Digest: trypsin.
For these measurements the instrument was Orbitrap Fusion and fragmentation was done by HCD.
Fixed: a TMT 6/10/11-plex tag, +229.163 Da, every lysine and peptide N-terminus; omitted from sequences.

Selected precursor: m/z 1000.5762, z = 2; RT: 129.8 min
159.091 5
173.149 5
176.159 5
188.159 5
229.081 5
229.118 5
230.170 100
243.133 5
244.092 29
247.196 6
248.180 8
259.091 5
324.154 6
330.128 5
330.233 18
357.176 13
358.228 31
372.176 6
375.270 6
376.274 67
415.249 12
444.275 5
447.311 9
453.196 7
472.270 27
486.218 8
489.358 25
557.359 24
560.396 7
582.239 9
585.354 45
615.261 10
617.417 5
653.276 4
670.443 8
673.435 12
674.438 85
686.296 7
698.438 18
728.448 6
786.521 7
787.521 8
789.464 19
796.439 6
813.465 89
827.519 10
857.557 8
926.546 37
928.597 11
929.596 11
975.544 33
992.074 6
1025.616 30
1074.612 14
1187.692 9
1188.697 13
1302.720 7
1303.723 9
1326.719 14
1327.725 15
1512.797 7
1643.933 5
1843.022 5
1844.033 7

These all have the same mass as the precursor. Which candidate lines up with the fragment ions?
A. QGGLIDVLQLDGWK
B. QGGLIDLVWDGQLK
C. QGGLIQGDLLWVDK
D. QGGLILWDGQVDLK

Answer: B, QGGLIDLVWDGQLK.

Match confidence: highly likely
Explained peaks:
- imm W, 159.091
- internal-ID, 229.118
- whole tag, 230.170
- a1+, 330.233
- b1+, 358.228
- y1+, 376.274
- b2+, 415.249
- a3+, 444.275
- b3+, 472.270
- y2+, 489.358
- a4+, 557.359
- b4+, 585.354
- y3+, 617.417
- a5+, 670.443
- y4+, 674.438
- b5+, 698.438
- y5+, 789.464
- b6-NH3+, 796.439
- b6+, 813.465
- b7+, 926.546
- y6+, 975.544
- prec-NH3++, 992.074
- b8+, 1025.616
- y7+, 1074.612
- y8+, 1187.692
- y8+ isotope, 1188.697
- y9+, 1302.720
- y9+ isotope, 1303.723
- b10+, 1326.719
- b10+ isotope, 1327.725